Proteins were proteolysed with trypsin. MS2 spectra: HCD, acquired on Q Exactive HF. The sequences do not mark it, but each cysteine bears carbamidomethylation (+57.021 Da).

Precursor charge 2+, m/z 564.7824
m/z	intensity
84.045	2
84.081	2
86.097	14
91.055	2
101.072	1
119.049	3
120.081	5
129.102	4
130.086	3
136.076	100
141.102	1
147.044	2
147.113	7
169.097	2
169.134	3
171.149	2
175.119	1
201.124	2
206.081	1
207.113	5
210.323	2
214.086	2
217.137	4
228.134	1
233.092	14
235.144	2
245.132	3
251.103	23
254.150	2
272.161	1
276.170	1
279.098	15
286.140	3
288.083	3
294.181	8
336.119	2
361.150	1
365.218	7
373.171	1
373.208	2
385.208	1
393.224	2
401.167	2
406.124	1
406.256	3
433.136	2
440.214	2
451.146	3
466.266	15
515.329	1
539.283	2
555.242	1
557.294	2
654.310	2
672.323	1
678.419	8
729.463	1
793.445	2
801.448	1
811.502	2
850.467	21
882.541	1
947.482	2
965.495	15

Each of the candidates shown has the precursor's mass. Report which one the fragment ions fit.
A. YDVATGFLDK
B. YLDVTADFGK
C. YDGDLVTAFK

Option C: YDGDLVTAFK. Matched b and y ions by option: 4 for A, 2 for B and 11 for C.

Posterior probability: 99%
Fragment annotation: 147.113: y1 | 294.181: y2 | 365.218: y3 | 466.266: y4 | 678.419: y6 | 793.445: y7 | 850.467: y8 | 965.495: y9 | 279.098: b2 | 336.119: b3 | 451.146: b4 | 129.102: y1-18 | 130.086: y1-17 | 276.170: y2-18 | 947.482: y9-18 | 433.136: b4-18 | 251.103: a2 | 201.124: int. VT | 254.150: int. VTA-18 | 272.161: int. VTA | 286.140: int. GDL | 288.083: int. DGD | 385.208: int. GDLV | 401.167: int. DGDL | 84.081: K-17 immonium | 86.097: L/I immonium | 120.081: F immonium | 136.076: Y immonium